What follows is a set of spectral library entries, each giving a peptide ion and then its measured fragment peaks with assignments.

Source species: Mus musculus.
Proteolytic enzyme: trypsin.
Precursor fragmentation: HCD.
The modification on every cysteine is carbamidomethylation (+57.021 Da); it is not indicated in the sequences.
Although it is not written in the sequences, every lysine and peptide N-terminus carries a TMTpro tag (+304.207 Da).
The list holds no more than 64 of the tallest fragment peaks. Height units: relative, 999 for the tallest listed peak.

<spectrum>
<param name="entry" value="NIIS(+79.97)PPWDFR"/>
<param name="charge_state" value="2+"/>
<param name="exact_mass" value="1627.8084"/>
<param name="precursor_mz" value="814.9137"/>
<peaks>
  <pt m_z="110.072" intensity="280"/>
  <pt m_z="120.081" intensity="295" annotation="immonium F"/>
  <pt m_z="136.076" intensity="231"/>
  <pt m_z="138.055" intensity="109"/>
  <pt m_z="155.082" intensity="94"/>
  <pt m_z="159.092" intensity="309" annotation="immonium W"/>
  <pt m_z="167.082" intensity="98"/>
  <pt m_z="169.098" intensity="101"/>
  <pt m_z="169.134" intensity="90"/>
  <pt m_z="175.120" intensity="254" annotation="y1+"/>
  <pt m_z="181.617" intensity="198"/>
  <pt m_z="183.150" intensity="114"/>
  <pt m_z="185.093" intensity="96"/>
  <pt m_z="197.129" intensity="134"/>
  <pt m_z="199.108" intensity="268"/>
  <pt m_z="213.088" intensity="147"/>
  <pt m_z="226.119" intensity="94"/>
  <pt m_z="227.103" intensity="518"/>
  <pt m_z="229.119" intensity="99"/>
  <pt m_z="230.171" intensity="262"/>
  <pt m_z="233.181" intensity="114"/>
  <pt m_z="244.094" intensity="119"/>
  <pt m_z="305.215" intensity="277" annotation="tag ion"/>
  <pt m_z="322.188" intensity="999" annotation="y2+"/>
  <pt m_z="323.226" intensity="267"/>
  <pt m_z="388.289" intensity="107"/>
  <pt m_z="392.257" intensity="98"/>
  <pt m_z="406.263" intensity="106"/>
  <pt m_z="419.259" intensity="367" annotation="b1+"/>
  <pt m_z="434.259" intensity="97"/>
  <pt m_z="451.321" intensity="408"/>
  <pt m_z="504.348" intensity="136" annotation="a2+"/>
  <pt m_z="532.343" intensity="215" annotation="b2+"/>
  <pt m_z="535.307" intensity="279"/>
  <pt m_z="548.375" intensity="154"/>
  <pt m_z="614.324" intensity="100"/>
  <pt m_z="615.327" intensity="226"/>
  <pt m_z="631.377" intensity="109"/>
  <pt m_z="634.375" intensity="647"/>
  <pt m_z="645.428" intensity="109" annotation="b3+"/>
  <pt m_z="714.449" intensity="451" annotation="b4-H3PO4+"/>
  <pt m_z="732.460" intensity="112"/>
  <pt m_z="747.460" intensity="687"/>
  <pt m_z="766.427" intensity="779"/>
  <pt m_z="775.432" intensity="424"/>
  <pt m_z="781.963" intensity="116"/>
  <pt m_z="817.402" intensity="526" annotation="y6+"/>
  <pt m_z="818.405" intensity="805"/>
  <pt m_z="822.507" intensity="125"/>
  <pt m_z="826.455" intensity="118"/>
  <pt m_z="860.543" intensity="166"/>
  <pt m_z="975.571" intensity="284"/>
  <pt m_z="976.574" intensity="318"/>
  <pt m_z="993.601" intensity="98"/>
  <pt m_z="1103.630" intensity="138"/>
  <pt m_z="1104.633" intensity="258"/>
  <pt m_z="1210.664" intensity="121"/>
  <pt m_z="1239.648" intensity="106"/>
  <pt m_z="1370.710" intensity="187"/>
  <pt m_z="1371.709" intensity="301"/>
  <pt m_z="1374.720" intensity="178"/>
  <pt m_z="1375.723" intensity="217"/>
  <pt m_z="1376.726" intensity="295"/>
  <pt m_z="1394.738" intensity="89"/>
</peaks>
</spectrum>
Match probability: 0.99

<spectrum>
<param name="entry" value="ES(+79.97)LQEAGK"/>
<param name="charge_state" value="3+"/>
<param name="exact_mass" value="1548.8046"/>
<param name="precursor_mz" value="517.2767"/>
<peaks>
  <pt m_z="110.097" intensity="17"/>
  <pt m_z="155.082" intensity="31"/>
  <pt m_z="155.118" intensity="19"/>
  <pt m_z="173.093" intensity="23" annotation="internal-EA-CO"/>
  <pt m_z="181.618" intensity="14"/>
  <pt m_z="183.077" intensity="35" annotation="internal-EA-H2O"/>
  <pt m_z="194.648" intensity="25"/>
  <pt m_z="201.087" intensity="19" annotation="internal-EA"/>
  <pt m_z="212.103" intensity="15"/>
  <pt m_z="226.164" intensity="49" annotation="y1++"/>
  <pt m_z="230.171" intensity="53"/>
  <pt m_z="233.181" intensity="25"/>
  <pt m_z="240.098" intensity="25" annotation="internal-QE-H2O"/>
  <pt m_z="241.082" intensity="129"/>
  <pt m_z="254.675" intensity="61" annotation="y2++"/>
  <pt m_z="258.109" intensity="57" annotation="internal-QE"/>
  <pt m_z="266.114" intensity="14"/>
  <pt m_z="271.685" intensity="46"/>
  <pt m_z="280.691" intensity="39"/>
  <pt m_z="285.683" intensity="183"/>
  <pt m_z="294.109" intensity="17"/>
  <pt m_z="294.187" intensity="18"/>
  <pt m_z="294.688" intensity="999"/>
  <pt m_z="305.215" intensity="98" annotation="tag ion"/>
  <pt m_z="308.686" intensity="90"/>
  <pt m_z="312.120" intensity="15"/>
  <pt m_z="317.199" intensity="127"/>
  <pt m_z="329.217" intensity="42"/>
  <pt m_z="343.212" intensity="20"/>
  <pt m_z="363.710" intensity="15"/>
  <pt m_z="372.715" intensity="86"/>
  <pt m_z="388.289" intensity="49"/>
  <pt m_z="406.263" intensity="40" annotation="a1+"/>
  <pt m_z="409.739" intensity="21" annotation="y5-H2O++"/>
  <pt m_z="434.258" intensity="153" annotation="b1+"/>
  <pt m_z="437.237" intensity="41"/>
  <pt m_z="451.284" intensity="15"/>
  <pt m_z="451.321" intensity="236" annotation="y1+"/>
  <pt m_z="503.280" intensity="364" annotation="b2-H3PO4+"/>
  <pt m_z="505.332" intensity="18"/>
  <pt m_z="508.343" intensity="830" annotation="y2+"/>
  <pt m_z="522.359" intensity="26"/>
  <pt m_z="570.359" intensity="15"/>
  <pt m_z="579.380" intensity="402" annotation="y3+"/>
  <pt m_z="588.369" intensity="329"/>
  <pt m_z="598.354" intensity="32"/>
  <pt m_z="601.257" intensity="22" annotation="b2+"/>
  <pt m_z="609.391" intensity="24"/>
  <pt m_z="616.364" intensity="750" annotation="b3-H3PO4+"/>
  <pt m_z="633.391" intensity="41"/>
  <pt m_z="686.346" intensity="16" annotation="a3+"/>
  <pt m_z="690.412" intensity="57" annotation="y4-H2O+"/>
  <pt m_z="696.423" intensity="28"/>
  <pt m_z="708.423" intensity="178" annotation="y4+"/>
  <pt m_z="714.342" intensity="15" annotation="b3+"/>
  <pt m_z="716.428" intensity="41"/>
  <pt m_z="731.368" intensity="30"/>
  <pt m_z="744.423" intensity="191" annotation="b4-H3PO4+"/>
  <pt m_z="801.445" intensity="38"/>
  <pt m_z="814.405" intensity="15" annotation="a4+"/>
  <pt m_z="819.455" intensity="23" annotation="y5-NH3+"/>
  <pt m_z="842.400" intensity="68" annotation="b4+"/>
  <pt m_z="856.439" intensity="31"/>
  <pt m_z="873.466" intensity="41" annotation="b5-H3PO4+"/>
</peaks>
</spectrum>
Match probability: 0.99

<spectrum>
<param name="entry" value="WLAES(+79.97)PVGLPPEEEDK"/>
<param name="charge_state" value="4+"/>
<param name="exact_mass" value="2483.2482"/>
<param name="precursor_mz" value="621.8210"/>
<peaks>
  <pt m_z="110.072" intensity="63"/>
  <pt m_z="181.061" intensity="73"/>
  <pt m_z="194.648" intensity="64"/>
  <pt m_z="195.113" intensity="201" annotation="internal-PP"/>
  <pt m_z="199.072" intensity="97"/>
  <pt m_z="199.108" intensity="79" annotation="internal-PE-CO"/>
  <pt m_z="227.103" intensity="179" annotation="internal-PE"/>
  <pt m_z="230.171" intensity="94"/>
  <pt m_z="241.082" intensity="164" annotation="internal-EE-H2O"/>
  <pt m_z="250.119" intensity="135"/>
  <pt m_z="254.151" intensity="68" annotation="internal-PVG"/>
  <pt m_z="259.093" intensity="76" annotation="internal-EE"/>
  <pt m_z="283.678" intensity="98" annotation="y2++"/>
  <pt m_z="296.161" intensity="132"/>
  <pt m_z="305.215" intensity="203" annotation="tag ion"/>
  <pt m_z="324.156" intensity="543" annotation="internal-PPE"/>
  <pt m_z="352.202" intensity="98"/>
  <pt m_z="356.146" intensity="141" annotation="internal-PEE"/>
  <pt m_z="388.289" intensity="166"/>
  <pt m_z="425.204" intensity="110"/>
  <pt m_z="451.321" intensity="915" annotation="y1+"/>
  <pt m_z="453.199" intensity="345" annotation="internal-PPEE"/>
  <pt m_z="462.768" intensity="70"/>
  <pt m_z="463.300" intensity="86" annotation="a1+"/>
  <pt m_z="471.773" intensity="684"/>
  <pt m_z="485.771" intensity="384"/>
  <pt m_z="491.295" intensity="380" annotation="b1+"/>
  <pt m_z="509.306" intensity="134"/>
  <pt m_z="521.308" intensity="215"/>
  <pt m_z="525.769" intensity="80" annotation="y6++"/>
  <pt m_z="535.305" intensity="145"/>
  <pt m_z="535.807" intensity="149"/>
  <pt m_z="563.816" intensity="711"/>
  <pt m_z="564.317" intensity="725"/>
  <pt m_z="565.295" intensity="98" annotation="y7-H2O++"/>
  <pt m_z="566.348" intensity="999" annotation="y2+"/>
  <pt m_z="574.295" intensity="351" annotation="y7++"/>
  <pt m_z="582.242" intensity="79" annotation="internal-PPEEE"/>
  <pt m_z="594.395" intensity="77"/>
  <pt m_z="604.379" intensity="554" annotation="b2+"/>
  <pt m_z="606.361" intensity="89"/>
  <pt m_z="606.862" intensity="112"/>
  <pt m_z="641.371" intensity="63"/>
  <pt m_z="675.416" intensity="667" annotation="b3+"/>
  <pt m_z="677.381" intensity="111" annotation="y3-H2O+"/>
  <pt m_z="695.391" intensity="398" annotation="y3+"/>
  <pt m_z="697.269" intensity="72" annotation="internal-PPEEED"/>
  <pt m_z="703.396" intensity="273"/>
  <pt m_z="801.373" intensity="86"/>
  <pt m_z="804.459" intensity="131" annotation="b4+"/>
  <pt m_z="806.424" intensity="94" annotation="y4-H2O+"/>
  <pt m_z="816.480" intensity="83"/>
  <pt m_z="824.434" intensity="202" annotation="y4+"/>
  <pt m_z="873.481" intensity="363" annotation="b5-H3PO4+"/>
  <pt m_z="935.467" intensity="79" annotation="y5-H2O+"/>
  <pt m_z="953.476" intensity="73" annotation="y5+"/>
  <pt m_z="1014.544" intensity="127"/>
  <pt m_z="1050.529" intensity="92" annotation="y6+"/>
  <pt m_z="1112.521" intensity="70"/>
  <pt m_z="1126.624" intensity="200" annotation="b8-H3PO4+"/>
  <pt m_z="1211.714" intensity="65"/>
  <pt m_z="1212.715" intensity="80"/>
  <pt m_z="1239.708" intensity="177" annotation="b9-H3PO4+"/>
  <pt m_z="1240.711" intensity="220" annotation="b9-H3PO4+ M+1"/>
</peaks>
</spectrum>
Match probability: 0.99

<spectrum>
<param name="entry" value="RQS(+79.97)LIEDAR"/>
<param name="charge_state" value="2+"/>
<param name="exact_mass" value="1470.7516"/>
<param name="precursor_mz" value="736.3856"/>
<peaks>
  <pt m_z="112.087" intensity="11" annotation="immonium R-NH3"/>
  <pt m_z="158.093" intensity="16" annotation="y1-NH3+"/>
  <pt m_z="175.120" intensity="56" annotation="y1+"/>
  <pt m_z="229.130" intensity="19" annotation="y2-NH3+"/>
  <pt m_z="246.157" intensity="390" annotation="y2+"/>
  <pt m_z="326.147" intensity="13"/>
  <pt m_z="361.184" intensity="21" annotation="y3+"/>
  <pt m_z="419.295" intensity="14"/>
  <pt m_z="461.317" intensity="27" annotation="b1+"/>
  <pt m_z="565.323" intensity="28"/>
  <pt m_z="573.835" intensity="24"/>
  <pt m_z="574.328" intensity="21"/>
  <pt m_z="581.276" intensity="11"/>
  <pt m_z="599.286" intensity="10"/>
  <pt m_z="609.847" intensity="19"/>
  <pt m_z="657.882" intensity="45"/>
  <pt m_z="658.397" intensity="27" annotation="b3-H3PO4+"/>
  <pt m_z="665.903" intensity="12"/>
  <pt m_z="666.887" intensity="80"/>
  <pt m_z="670.379" intensity="18"/>
  <pt m_z="670.872" intensity="16"/>
  <pt m_z="673.901" intensity="29"/>
  <pt m_z="678.892" intensity="62"/>
  <pt m_z="679.385" intensity="233"/>
  <pt m_z="687.898" intensity="999"/>
  <pt m_z="696.903" intensity="264"/>
  <pt m_z="716.396" intensity="13" annotation="y6+"/>
  <pt m_z="717.399" intensity="20"/>
  <pt m_z="786.420" intensity="13"/>
  <pt m_z="914.478" intensity="19"/>
  <pt m_z="986.616" intensity="11"/>
  <pt m_z="1014.611" intensity="19"/>
  <pt m_z="1031.632" intensity="12"/>
  <pt m_z="1032.622" intensity="15"/>
  <pt m_z="1049.648" intensity="10"/>
  <pt m_z="1057.654" intensity="29"/>
  <pt m_z="1075.665" intensity="10"/>
  <pt m_z="1111.621" intensity="15"/>
  <pt m_z="1112.610" intensity="31"/>
  <pt m_z="1128.635" intensity="59" annotation="b7-H3PO4+"/>
  <pt m_z="1129.639" intensity="262"/>
  <pt m_z="1146.647" intensity="21"/>
  <pt m_z="1147.650" intensity="93"/>
  <pt m_z="1159.636" intensity="11"/>
  <pt m_z="1176.645" intensity="10"/>
  <pt m_z="1177.648" intensity="13"/>
  <pt m_z="1196.626" intensity="21"/>
  <pt m_z="1200.646" intensity="20"/>
  <pt m_z="1201.644" intensity="23"/>
  <pt m_z="1202.644" intensity="31"/>
  <pt m_z="1213.651" intensity="16"/>
  <pt m_z="1217.674" intensity="19"/>
  <pt m_z="1218.676" intensity="28"/>
  <pt m_z="1227.620" intensity="22"/>
  <pt m_z="1235.713" intensity="25"/>
  <pt m_z="1245.657" intensity="10"/>
  <pt m_z="1247.664" intensity="11"/>
</peaks>
</spectrum>
Match probability: 0.99

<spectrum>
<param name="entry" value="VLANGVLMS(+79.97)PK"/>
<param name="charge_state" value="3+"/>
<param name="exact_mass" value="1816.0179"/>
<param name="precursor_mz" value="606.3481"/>
<peaks>
  <pt m_z="139.087" intensity="17"/>
  <pt m_z="157.098" intensity="36" annotation="internal-GV"/>
  <pt m_z="167.082" intensity="100"/>
  <pt m_z="169.134" intensity="30"/>
  <pt m_z="172.072" intensity="27" annotation="internal-NG"/>
  <pt m_z="181.615" intensity="20"/>
  <pt m_z="185.092" intensity="18"/>
  <pt m_z="186.088" intensity="39" annotation="internal-AN"/>
  <pt m_z="195.077" intensity="26"/>
  <pt m_z="201.070" intensity="34"/>
  <pt m_z="217.138" intensity="28"/>
  <pt m_z="226.119" intensity="25"/>
  <pt m_z="230.171" intensity="39"/>
  <pt m_z="233.181" intensity="20"/>
  <pt m_z="250.680" intensity="24"/>
  <pt m_z="264.677" intensity="17"/>
  <pt m_z="273.683" intensity="54"/>
  <pt m_z="274.691" intensity="214" annotation="y2++"/>
  <pt m_z="294.706" intensity="37"/>
  <pt m_z="297.156" intensity="20"/>
  <pt m_z="299.047" intensity="26" annotation="internal-MS(+79.97)"/>
  <pt m_z="305.215" intensity="105" annotation="tag ion"/>
  <pt m_z="309.202" intensity="99" annotation="y3-H3PO4++"/>
  <pt m_z="314.154" intensity="50"/>
  <pt m_z="323.199" intensity="96"/>
  <pt m_z="351.728" intensity="74"/>
  <pt m_z="374.722" intensity="224" annotation="y4-H3PO4++"/>
  <pt m_z="376.289" intensity="76" annotation="a1+"/>
  <pt m_z="380.239" intensity="259"/>
  <pt m_z="388.289" intensity="102"/>
  <pt m_z="404.284" intensity="291" annotation="b1+"/>
  <pt m_z="406.770" intensity="47"/>
  <pt m_z="407.263" intensity="29"/>
  <pt m_z="412.131" intensity="22" annotation="internal-LMS(+79.97)"/>
  <pt m_z="451.321" intensity="396" annotation="y1+"/>
  <pt m_z="461.305" intensity="40"/>
  <pt m_z="489.373" intensity="16" annotation="a2+"/>
  <pt m_z="517.368" intensity="335" annotation="b2+"/>
  <pt m_z="547.371" intensity="19"/>
  <pt m_z="548.374" intensity="623" annotation="y2+"/>
  <pt m_z="560.410" intensity="19" annotation="a3+"/>
  <pt m_z="588.405" intensity="342" annotation="b3+"/>
  <pt m_z="599.385" intensity="35"/>
  <pt m_z="617.395" intensity="225" annotation="y3-H3PO4+"/>
  <pt m_z="627.380" intensity="18"/>
  <pt m_z="645.390" intensity="209"/>
  <pt m_z="697.362" intensity="19" annotation="y3-H2O+"/>
  <pt m_z="702.448" intensity="156" annotation="b4+"/>
  <pt m_z="715.373" intensity="40" annotation="y3+"/>
  <pt m_z="715.480" intensity="16"/>
  <pt m_z="731.475" intensity="25" annotation="a5+"/>
  <pt m_z="741.459" intensity="36" annotation="b5-H2O+"/>
  <pt m_z="748.436" intensity="312" annotation="y4-H3PO4+"/>
  <pt m_z="758.468" intensity="24"/>
  <pt m_z="759.469" intensity="999" annotation="b5+"/>
  <pt m_z="813.517" intensity="48"/>
  <pt m_z="830.543" intensity="153" annotation="a6+"/>
  <pt m_z="841.512" intensity="57" annotation="b6-NH3+"/>
  <pt m_z="846.413" intensity="16" annotation="y4+"/>
  <pt m_z="858.538" intensity="451" annotation="b6+"/>
  <pt m_z="861.520" intensity="83" annotation="y5-H3PO4+"/>
  <pt m_z="954.598" intensity="17" annotation="b7-NH3+"/>
  <pt m_z="971.622" intensity="94" annotation="b7+"/>
  <pt m_z="1050.488" intensity="21"/>
</peaks>
</spectrum>
Match probability: 0.99

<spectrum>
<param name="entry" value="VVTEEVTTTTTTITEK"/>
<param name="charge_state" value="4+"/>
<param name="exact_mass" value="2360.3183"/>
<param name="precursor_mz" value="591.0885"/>
<peaks>
  <pt m_z="175.108" intensity="69" annotation="internal-TT-CO"/>
  <pt m_z="183.113" intensity="54" annotation="internal-VT-H2O"/>
  <pt m_z="185.093" intensity="291" annotation="internal-TT-H2O"/>
  <pt m_z="187.145" intensity="68"/>
  <pt m_z="201.124" intensity="67" annotation="internal-VT"/>
  <pt m_z="203.103" intensity="263" annotation="internal-TT"/>
  <pt m_z="213.088" intensity="52" annotation="internal-TE-H2O"/>
  <pt m_z="230.171" intensity="73"/>
  <pt m_z="231.098" intensity="148" annotation="internal-TE"/>
  <pt m_z="241.083" intensity="57" annotation="internal-EE-H2O"/>
  <pt m_z="259.093" intensity="74" annotation="internal-EE"/>
  <pt m_z="268.130" intensity="167"/>
  <pt m_z="281.681" intensity="85" annotation="y2-H2O++"/>
  <pt m_z="286.141" intensity="163"/>
  <pt m_z="293.699" intensity="86"/>
  <pt m_z="305.215" intensity="126" annotation="tag ion"/>
  <pt m_z="307.204" intensity="46"/>
  <pt m_z="312.156" intensity="45"/>
  <pt m_z="351.167" intensity="55"/>
  <pt m_z="358.220" intensity="102"/>
  <pt m_z="360.141" intensity="49" annotation="internal-TEE"/>
  <pt m_z="369.178" intensity="115"/>
  <pt m_z="376.289" intensity="92" annotation="a1+"/>
  <pt m_z="387.189" intensity="110"/>
  <pt m_z="388.289" intensity="47"/>
  <pt m_z="404.284" intensity="505" annotation="b1+"/>
  <pt m_z="431.747" intensity="97"/>
  <pt m_z="451.321" intensity="985" annotation="y1+"/>
  <pt m_z="452.215" intensity="80"/>
  <pt m_z="470.226" intensity="77"/>
  <pt m_z="481.282" intensity="56"/>
  <pt m_z="488.237" intensity="52"/>
  <pt m_z="503.353" intensity="571" annotation="b2+"/>
  <pt m_z="508.343" intensity="73"/>
  <pt m_z="522.800" intensity="68"/>
  <pt m_z="531.806" intensity="96"/>
  <pt m_z="535.253" intensity="44"/>
  <pt m_z="553.263" intensity="65"/>
  <pt m_z="562.353" intensity="101" annotation="y2-H2O+"/>
  <pt m_z="564.319" intensity="52"/>
  <pt m_z="571.274" intensity="48"/>
  <pt m_z="573.324" intensity="65"/>
  <pt m_z="573.826" intensity="68"/>
  <pt m_z="580.364" intensity="621" annotation="y2+"/>
  <pt m_z="586.390" intensity="269" annotation="b3-H2O+"/>
  <pt m_z="604.401" intensity="350" annotation="b3+"/>
  <pt m_z="614.843" intensity="48"/>
  <pt m_z="615.344" intensity="51"/>
  <pt m_z="623.848" intensity="56"/>
  <pt m_z="663.401" intensity="47" annotation="y3-H2O+"/>
  <pt m_z="681.412" intensity="999" annotation="y3+"/>
  <pt m_z="705.449" intensity="55" annotation="a4+"/>
  <pt m_z="715.433" intensity="59" annotation="b4-H2O+"/>
  <pt m_z="723.434" intensity="59"/>
  <pt m_z="733.444" intensity="604" annotation="b4+"/>
  <pt m_z="739.373" intensity="55"/>
  <pt m_z="794.496" intensity="158" annotation="y4+"/>
  <pt m_z="834.492" intensity="82" annotation="a5+"/>
  <pt m_z="838.441" intensity="52"/>
  <pt m_z="862.486" intensity="952" annotation="b5+"/>
  <pt m_z="895.544" intensity="110" annotation="y5+"/>
  <pt m_z="961.555" intensity="218" annotation="b6+"/>
  <pt m_z="996.592" intensity="53" annotation="y6+"/>
  <pt m_z="1062.604" intensity="76" annotation="b7+"/>
</peaks>
</spectrum>
Match probability: 0.99